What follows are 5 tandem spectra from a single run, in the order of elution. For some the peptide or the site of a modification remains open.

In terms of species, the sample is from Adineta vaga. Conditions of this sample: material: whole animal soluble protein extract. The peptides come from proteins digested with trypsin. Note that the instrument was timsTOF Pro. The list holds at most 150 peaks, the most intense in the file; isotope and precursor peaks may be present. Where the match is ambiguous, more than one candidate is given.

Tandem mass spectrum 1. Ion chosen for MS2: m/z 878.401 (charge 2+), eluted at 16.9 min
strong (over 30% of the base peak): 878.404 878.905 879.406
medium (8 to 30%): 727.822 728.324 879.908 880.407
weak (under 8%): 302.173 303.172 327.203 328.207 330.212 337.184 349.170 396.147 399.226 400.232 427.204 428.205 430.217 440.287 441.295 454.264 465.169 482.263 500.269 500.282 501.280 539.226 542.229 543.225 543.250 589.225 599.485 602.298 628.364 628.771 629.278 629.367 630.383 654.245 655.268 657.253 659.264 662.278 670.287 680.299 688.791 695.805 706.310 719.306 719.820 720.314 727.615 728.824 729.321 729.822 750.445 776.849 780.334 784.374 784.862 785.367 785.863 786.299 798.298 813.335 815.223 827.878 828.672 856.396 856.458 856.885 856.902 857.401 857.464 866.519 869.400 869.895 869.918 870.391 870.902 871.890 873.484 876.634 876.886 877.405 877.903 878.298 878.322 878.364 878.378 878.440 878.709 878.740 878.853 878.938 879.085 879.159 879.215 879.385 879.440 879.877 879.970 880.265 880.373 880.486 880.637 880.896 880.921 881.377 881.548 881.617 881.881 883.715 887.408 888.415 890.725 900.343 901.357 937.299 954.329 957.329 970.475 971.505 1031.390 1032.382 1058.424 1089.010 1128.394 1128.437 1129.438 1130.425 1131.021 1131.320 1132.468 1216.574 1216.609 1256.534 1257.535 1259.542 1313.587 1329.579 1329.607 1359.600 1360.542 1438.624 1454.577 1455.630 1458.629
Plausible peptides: unassigned
Measured neutral mass: 1754.787 Da

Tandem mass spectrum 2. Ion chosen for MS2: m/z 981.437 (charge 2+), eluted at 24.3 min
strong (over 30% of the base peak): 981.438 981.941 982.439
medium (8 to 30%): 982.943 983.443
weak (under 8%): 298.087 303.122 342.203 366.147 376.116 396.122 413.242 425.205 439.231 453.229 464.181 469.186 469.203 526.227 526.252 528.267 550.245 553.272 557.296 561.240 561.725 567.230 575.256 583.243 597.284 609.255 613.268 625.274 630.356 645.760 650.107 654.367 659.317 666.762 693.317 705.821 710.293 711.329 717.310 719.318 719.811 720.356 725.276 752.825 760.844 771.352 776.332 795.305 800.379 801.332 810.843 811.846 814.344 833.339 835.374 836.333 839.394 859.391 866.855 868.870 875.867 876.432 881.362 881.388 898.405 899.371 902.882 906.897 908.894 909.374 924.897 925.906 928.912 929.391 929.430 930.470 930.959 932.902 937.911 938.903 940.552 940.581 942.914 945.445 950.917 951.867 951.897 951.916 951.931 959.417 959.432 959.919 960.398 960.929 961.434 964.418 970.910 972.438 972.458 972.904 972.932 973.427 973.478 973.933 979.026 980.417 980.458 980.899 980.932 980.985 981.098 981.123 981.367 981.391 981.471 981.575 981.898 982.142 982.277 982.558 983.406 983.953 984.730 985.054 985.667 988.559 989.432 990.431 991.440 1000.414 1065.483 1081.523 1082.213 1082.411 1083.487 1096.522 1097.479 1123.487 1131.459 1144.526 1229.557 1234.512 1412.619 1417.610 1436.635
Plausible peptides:
1) IVEADTTENQQNATYDK and a sodium ion in place of a proton (+21.982 Da), position not fixed by the fragments (very likely, 90%)
Measured neutral mass: 1960.859 Da
Ion assignments:
precursor(2+): 981.44
precursor-NH3(2+): 972.93
y4: 526.25
precursor-NH3(2+) 13C: 973.43
y3: 425.21
y7: 839.39
precursor-H2O(2+): 972.44
b11-NH3: 1234.51
y16(2+): 924.90
y6: 711.33
b5: 550.25
b8: 881.39
b4: 413.24
y12: 1412.62
y6-H2O: 693.32
b13: 1436.64
y5: 597.28
y14(2+): 810.84
y15-NH3(2+): 866.86
b3: 342.20
precursor-NH3(2+) 13C2: 973.93
b10: 1123.49

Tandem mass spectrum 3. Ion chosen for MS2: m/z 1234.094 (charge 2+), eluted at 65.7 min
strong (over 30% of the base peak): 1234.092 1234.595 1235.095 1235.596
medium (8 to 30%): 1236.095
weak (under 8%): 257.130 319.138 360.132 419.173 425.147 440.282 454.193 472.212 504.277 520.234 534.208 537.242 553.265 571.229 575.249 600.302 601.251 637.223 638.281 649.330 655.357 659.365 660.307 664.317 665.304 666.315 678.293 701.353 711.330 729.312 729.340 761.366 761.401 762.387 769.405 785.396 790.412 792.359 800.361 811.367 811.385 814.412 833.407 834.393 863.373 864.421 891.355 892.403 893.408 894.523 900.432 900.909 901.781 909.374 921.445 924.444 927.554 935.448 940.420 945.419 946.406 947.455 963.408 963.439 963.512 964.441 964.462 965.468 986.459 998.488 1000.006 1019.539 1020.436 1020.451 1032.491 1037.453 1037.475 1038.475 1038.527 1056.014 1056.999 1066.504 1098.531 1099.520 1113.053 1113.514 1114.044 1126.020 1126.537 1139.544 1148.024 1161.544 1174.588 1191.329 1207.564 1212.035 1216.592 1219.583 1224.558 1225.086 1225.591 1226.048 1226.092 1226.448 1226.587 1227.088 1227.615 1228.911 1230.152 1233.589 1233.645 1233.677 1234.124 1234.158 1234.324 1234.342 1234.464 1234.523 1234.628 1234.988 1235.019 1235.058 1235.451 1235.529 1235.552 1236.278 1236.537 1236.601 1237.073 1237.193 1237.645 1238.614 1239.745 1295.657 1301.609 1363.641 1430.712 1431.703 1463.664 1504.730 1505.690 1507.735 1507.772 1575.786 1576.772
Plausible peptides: unknown
Measured neutral mass: 2466.173 Da

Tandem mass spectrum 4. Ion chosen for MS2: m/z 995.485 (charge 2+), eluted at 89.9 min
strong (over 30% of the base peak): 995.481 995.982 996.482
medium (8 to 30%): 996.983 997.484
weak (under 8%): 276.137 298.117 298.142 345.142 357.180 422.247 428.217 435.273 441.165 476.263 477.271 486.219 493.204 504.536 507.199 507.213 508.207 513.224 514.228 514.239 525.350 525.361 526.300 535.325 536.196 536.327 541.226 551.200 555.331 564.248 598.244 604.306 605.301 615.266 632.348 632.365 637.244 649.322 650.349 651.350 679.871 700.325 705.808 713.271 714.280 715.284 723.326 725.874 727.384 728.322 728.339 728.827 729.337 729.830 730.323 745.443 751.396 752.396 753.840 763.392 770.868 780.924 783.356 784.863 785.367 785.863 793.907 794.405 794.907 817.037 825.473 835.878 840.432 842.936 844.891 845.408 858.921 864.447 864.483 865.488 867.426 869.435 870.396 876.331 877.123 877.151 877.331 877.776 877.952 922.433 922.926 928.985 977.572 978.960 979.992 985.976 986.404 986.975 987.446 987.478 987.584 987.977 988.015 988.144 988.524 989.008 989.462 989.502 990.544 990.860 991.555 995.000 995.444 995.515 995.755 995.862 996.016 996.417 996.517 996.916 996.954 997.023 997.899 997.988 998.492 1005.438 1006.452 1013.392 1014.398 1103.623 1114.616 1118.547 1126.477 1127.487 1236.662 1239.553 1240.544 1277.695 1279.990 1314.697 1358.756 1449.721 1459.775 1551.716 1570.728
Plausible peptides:
1) C(+39.99)IFHGDYHILTDIFQK (likely, 75%)
Measured neutral mass: 1988.955 Da
Ion assignments:
precursor(2+): 995.48
b6: 713.27
y4: 535.33
y7: 864.48
b4: 541.23
b8: 1013.39
b12(2+) 13C: 728.83
y6: 751.40
b12(2+): 728.32
precursor-NH3(2+): 986.98
precursor-NH3(2+) 13C2: 987.98
b7: 876.33
y5-H2O: 632.35
y13(2+) 13C: 794.41
y5: 650.35
y3: 422.25
precursor-NH3(2+) 13C: 987.48
y13(2+): 793.91
b8 13C: 1014.40
b15(2+): 922.43
y7 13C: 865.49
y6 13C: 752.40
b13(2+): 784.86
b5: 598.24
b6 13C: 714.28
a4: 513.22
b10: 1239.55
y5 13C: 651.35
y9: 1114.62
y12: 1449.72
b7 13C: 877.33
b9: 1126.48
y13(2+) 13C2: 794.91
y10: 1277.70
y14-NH3(2+): 858.92
y8: 977.57
a4 13C: 514.23
y4 13C: 536.33
b6 13C2: 715.28
y14(2+): 867.43
b8(2+): 507.20

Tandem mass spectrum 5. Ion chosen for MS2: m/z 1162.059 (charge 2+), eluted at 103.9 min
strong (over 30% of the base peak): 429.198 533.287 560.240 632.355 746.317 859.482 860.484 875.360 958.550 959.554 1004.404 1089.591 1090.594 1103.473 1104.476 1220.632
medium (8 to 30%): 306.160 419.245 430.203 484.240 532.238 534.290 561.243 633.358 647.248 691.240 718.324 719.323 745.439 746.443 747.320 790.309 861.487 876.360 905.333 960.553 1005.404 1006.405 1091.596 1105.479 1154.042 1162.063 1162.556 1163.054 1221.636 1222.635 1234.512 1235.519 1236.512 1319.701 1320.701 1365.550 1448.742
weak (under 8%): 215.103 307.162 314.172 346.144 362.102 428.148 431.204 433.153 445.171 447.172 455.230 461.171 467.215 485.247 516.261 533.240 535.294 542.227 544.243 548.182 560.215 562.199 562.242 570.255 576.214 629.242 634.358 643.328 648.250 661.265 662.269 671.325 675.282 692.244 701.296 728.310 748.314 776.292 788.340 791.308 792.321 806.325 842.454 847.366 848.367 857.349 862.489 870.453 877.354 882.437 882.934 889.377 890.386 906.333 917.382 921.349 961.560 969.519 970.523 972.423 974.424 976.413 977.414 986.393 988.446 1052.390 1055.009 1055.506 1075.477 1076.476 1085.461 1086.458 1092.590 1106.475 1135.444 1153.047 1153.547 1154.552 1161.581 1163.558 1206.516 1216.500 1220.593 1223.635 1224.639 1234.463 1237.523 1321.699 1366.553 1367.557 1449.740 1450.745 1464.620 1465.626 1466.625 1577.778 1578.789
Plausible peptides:
1) DVVDMWEEVM(+15.99)N(+0.98)VNLVNLMR (very likely, 90%)
Chemical formula: C99H159N25O33S3 | Measured neutral mass: 2322.103 Da
Ion assignments:
y7: 859.48
y4: 533.29
y8: 958.55
b9: 1103.47
y7 13C: 860.48
b5: 560.24
b8: 1004.40
y5: 632.36
b4: 429.20
b6: 746.32
b9 13C: 1104.48
b7: 875.36
y8 13C: 959.55
b8 13C: 1005.40
y6: 745.44
b6 13C: 747.32
y4 13C: 534.29
y7 13C2: 861.49
a6: 718.32
y5 13C: 633.36
b9 13C2: 1105.48
b7 13C: 876.36
y3: 419.25
y8 13C2: 960.55
y2: 306.16
b5 13C: 561.24
b4 13C: 430.20
y12: 1448.74
precursor-H2O(2+) 13C2: 1154.04
b11: 1365.55
y6 13C: 746.44
a6 13C: 719.32
b8 13C2: 1006.41
y12 13C: 1449.74
y13: 1577.78
precursor-H2O(2+) 13C: 1153.55
b12: 1464.62
b8-H2O: 986.39
internal-WEEV: 544.24
b9-H2O: 1085.46
b11 13C: 1366.55
y4 13C2: 535.29
y13 13C: 1578.79
a7: 847.37
b12 13C: 1465.63
precursor-H2O(2+) 13C3: 1154.55
a9: 1075.48
b5 13C2: 562.24
precursor-H2O(2+): 1153.05
y7 13C3: 862.49
a8: 976.41
a9 13C: 1076.48
y12 13C2: 1450.75
y7-NH3: 842.45
b6-H2O: 728.31
b3: 314.17
b9 13C3: 1106.48
y5 13C2: 634.36
a8 13C: 977.41
b2: 215.10
b11 13C2: 1367.56
internal-VDM: 346.14
internal-DMWE: 562.20
b9-H2O 13C: 1086.46
internal-DMW: 433.15
y2 13C: 307.16
y17(2+) 13C: 1055.51
y14(2+): 882.44
b5-H2O: 542.23
y14(2+) 13C: 882.93
b12 13C2: 1466.63
internal-WEE: 445.17
a7 13C: 848.37
internal-MWEE: 576.21
y8 13C3: 961.56
b4 13C2: 431.20
y17(2+): 1055.01
internal-MWE: 447.17
y4-NH3: 516.26
b7-H2O: 857.35